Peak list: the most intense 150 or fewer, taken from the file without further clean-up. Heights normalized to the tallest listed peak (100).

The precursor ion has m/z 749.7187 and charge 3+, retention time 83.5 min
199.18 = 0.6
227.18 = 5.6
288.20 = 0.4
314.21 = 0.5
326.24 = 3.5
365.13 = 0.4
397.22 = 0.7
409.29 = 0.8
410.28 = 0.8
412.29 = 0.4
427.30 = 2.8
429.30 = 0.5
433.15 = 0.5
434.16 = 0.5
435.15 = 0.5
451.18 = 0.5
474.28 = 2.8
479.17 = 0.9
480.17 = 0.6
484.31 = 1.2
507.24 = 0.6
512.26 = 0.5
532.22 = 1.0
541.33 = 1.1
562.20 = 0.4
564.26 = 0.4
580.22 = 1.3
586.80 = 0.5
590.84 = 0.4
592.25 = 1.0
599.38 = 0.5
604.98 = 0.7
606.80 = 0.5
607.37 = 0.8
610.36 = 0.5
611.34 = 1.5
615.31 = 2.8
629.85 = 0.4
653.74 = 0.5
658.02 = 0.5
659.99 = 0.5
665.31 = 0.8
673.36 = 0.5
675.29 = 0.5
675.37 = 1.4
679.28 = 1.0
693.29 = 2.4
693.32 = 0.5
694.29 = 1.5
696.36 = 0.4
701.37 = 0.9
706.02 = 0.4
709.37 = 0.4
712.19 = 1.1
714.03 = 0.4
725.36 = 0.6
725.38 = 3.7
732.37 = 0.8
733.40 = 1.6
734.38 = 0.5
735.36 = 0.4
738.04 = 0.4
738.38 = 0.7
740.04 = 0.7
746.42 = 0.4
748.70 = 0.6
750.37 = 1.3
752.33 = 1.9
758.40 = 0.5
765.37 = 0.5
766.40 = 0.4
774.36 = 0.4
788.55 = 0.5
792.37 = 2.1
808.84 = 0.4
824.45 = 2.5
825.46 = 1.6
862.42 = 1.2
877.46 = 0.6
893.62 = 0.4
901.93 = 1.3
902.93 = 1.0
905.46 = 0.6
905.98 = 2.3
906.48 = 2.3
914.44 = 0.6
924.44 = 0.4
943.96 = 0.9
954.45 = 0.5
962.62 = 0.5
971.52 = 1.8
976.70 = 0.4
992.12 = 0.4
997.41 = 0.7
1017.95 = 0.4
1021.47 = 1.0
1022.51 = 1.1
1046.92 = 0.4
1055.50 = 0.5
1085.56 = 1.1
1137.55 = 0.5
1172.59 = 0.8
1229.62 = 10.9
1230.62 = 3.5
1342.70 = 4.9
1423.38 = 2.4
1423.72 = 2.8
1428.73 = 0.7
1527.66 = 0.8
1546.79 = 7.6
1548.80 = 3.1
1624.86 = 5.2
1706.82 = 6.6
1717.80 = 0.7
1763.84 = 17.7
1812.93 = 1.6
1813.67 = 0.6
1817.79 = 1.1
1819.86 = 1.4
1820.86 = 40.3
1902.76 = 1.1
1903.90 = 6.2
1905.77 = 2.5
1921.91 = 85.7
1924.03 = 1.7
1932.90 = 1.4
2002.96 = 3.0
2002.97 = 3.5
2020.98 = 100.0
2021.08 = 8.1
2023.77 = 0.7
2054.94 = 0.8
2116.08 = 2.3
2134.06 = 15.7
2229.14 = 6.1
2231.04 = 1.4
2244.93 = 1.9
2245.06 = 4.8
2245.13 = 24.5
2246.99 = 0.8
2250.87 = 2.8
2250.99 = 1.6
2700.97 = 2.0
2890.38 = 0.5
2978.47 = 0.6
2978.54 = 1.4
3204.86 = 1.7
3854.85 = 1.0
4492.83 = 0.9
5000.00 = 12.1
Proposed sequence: LLVTGGC(+57.02)GFIGSNFVNHWLR
Conf.: near certain, 99%
Alternative assignments: none
PTMs: carbamidomethylation on C7; Error: -3.4 ppm; Explained intensity: 67%; Bonds covered: 17 of 19; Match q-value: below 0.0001; Observed mass: 2246.134 Da
Assignments: 199.18 = a2+ | 227.18 = b2+ | 288.20 = y2+ | 326.24 = b3+ | 365.13 = int C(+57.02)GF | 427.30 = b4+ | 474.28 = y3+ | 484.31 = b5+ | 541.33 = b6+ | 586.80 = y9++ | 606.80 = y10-NH3++ | 611.34 = y4+ | 615.31 = y10++ | 701.37 = b7+ | 725.38 = y5+ | 824.45 = y6+ | 825.46 = y6+ 13C | 877.46 = a9+ | 901.93 = y16-H2O++ | 905.46 = b9+ | 971.52 = y7+ | 1085.56 = y8+ | 1172.59 = y9+ | 1229.62 = y10+ | 1230.62 = y10+ 13C | 1342.70 = y11+ | 1546.79 = y13+ | 1706.82 = y14+ | 1763.84 = y15+ | 1820.86 = y16+ | 1903.90 = y17-H2O+ | 1921.91 = y17+ | 2002.97 = y18-H2O+ | 2020.98 = y18+ | 2134.06 = y19+

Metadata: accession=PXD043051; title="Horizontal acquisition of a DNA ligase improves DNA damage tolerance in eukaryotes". The sample was prepared from Adineta vaga. Experimental condition: material: whole animal soluble protein extract. Peptides were generated by digestion with trypsin. Spectrometer: timsTOF Pro.